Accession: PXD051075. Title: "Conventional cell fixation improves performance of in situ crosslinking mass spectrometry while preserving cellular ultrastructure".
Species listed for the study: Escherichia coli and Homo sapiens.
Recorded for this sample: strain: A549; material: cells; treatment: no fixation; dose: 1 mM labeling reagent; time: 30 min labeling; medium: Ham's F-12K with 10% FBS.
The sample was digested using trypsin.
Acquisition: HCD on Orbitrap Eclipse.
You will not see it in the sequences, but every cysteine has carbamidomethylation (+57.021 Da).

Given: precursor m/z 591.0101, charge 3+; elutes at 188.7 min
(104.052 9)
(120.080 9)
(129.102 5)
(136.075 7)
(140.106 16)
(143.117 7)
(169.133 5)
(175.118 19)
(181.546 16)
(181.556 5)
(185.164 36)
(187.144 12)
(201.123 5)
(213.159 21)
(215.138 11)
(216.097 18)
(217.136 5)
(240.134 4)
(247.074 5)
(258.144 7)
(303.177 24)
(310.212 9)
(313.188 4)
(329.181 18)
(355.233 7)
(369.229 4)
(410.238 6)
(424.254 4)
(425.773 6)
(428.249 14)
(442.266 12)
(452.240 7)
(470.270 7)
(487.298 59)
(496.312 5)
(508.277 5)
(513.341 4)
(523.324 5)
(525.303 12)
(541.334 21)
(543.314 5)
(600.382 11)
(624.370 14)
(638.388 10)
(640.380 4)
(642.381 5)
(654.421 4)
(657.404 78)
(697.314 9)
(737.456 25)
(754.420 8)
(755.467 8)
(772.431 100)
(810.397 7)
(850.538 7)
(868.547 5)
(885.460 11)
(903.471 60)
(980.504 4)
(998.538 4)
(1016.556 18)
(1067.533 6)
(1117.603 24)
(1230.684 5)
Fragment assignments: [(175.118, "y1"), (303.177, "y2"), (487.298, "y3"), (600.382, "y4"), (657.404, "y5"), (772.431, "y6"), (903.471, "y7"), (452.240, "y7^2+"), (1016.556, "y8"), (1117.603, "y9"), (1230.684, "y10"), (213.159, "b2"), (428.249, "b4"), (541.334, "b5"), (654.421, "b6"), (755.467, "b7"), (868.547, "b8"), (470.270, "y3-NH3"), (640.380, "y5-NH3"), (754.420, "y6-H2O"), (885.460, "y7-H2O"), (998.538, "y8-H2O"), (410.238, "b4-H2O"), (523.324, "b5-H2O"), (737.456, "b7-H2O"), (850.538, "b8-H2O"), (185.164, "a2"), (513.341, "a5"), (187.144, "LT-CO internal"), (215.138, "LT internal"), (216.097, "SQ internal"), (247.074, "MD internal"), (313.188, "K[Propionyl]Q internal"), (329.181, "SQL internal"), (355.233, "QLL internal"), (442.266, "SQLL internal"), (104.052, "imm M")]
Suggested sequence: IVSQLLTLMDGLK[Propionyl]QR, probable
PTMs: propionylation on K13
Molecular formula: C78H139N21O23S
Calculated mass: 1770.0073 Da
Precursor mass error: +0.6 ppm
Explained intensity: 78%
Source protein: Transitional endoplasmic reticulum ATPase (VCP, P55072)
Residues: 324-338
Organism: Homo sapiens